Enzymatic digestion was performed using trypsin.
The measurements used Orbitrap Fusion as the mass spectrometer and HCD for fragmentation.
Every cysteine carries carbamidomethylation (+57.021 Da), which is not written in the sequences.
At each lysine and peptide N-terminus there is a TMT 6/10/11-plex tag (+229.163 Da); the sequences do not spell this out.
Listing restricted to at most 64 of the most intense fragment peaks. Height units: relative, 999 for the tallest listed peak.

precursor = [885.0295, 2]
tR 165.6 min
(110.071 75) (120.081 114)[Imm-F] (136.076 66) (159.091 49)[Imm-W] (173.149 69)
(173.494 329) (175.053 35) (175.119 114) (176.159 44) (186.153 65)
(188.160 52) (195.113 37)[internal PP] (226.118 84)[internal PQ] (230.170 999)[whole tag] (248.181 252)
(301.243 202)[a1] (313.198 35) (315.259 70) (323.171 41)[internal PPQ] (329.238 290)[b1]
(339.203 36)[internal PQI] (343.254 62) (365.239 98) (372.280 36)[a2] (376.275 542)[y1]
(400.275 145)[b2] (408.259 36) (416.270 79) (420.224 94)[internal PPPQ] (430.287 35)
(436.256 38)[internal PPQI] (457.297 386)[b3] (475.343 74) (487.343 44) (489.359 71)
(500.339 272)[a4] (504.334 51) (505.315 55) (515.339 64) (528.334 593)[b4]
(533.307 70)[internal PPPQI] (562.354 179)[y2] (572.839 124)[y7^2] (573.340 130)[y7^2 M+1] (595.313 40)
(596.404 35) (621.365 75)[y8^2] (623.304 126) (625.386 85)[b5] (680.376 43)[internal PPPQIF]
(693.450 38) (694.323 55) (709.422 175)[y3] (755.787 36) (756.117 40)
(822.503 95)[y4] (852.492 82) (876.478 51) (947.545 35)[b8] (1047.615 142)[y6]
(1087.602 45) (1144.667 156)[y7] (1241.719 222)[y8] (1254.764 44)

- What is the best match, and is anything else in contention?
  VAGAPPPQIFWK (99%)

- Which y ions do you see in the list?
  y1, y2, y3, y4, y6, y7 and y8.

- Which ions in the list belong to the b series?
  b1, b2, b3, b4, b5 and b8.

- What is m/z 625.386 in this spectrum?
  m/z 625.386 corresponds to b5, i.e. the first 5 residues (VAGAP), charge 1+.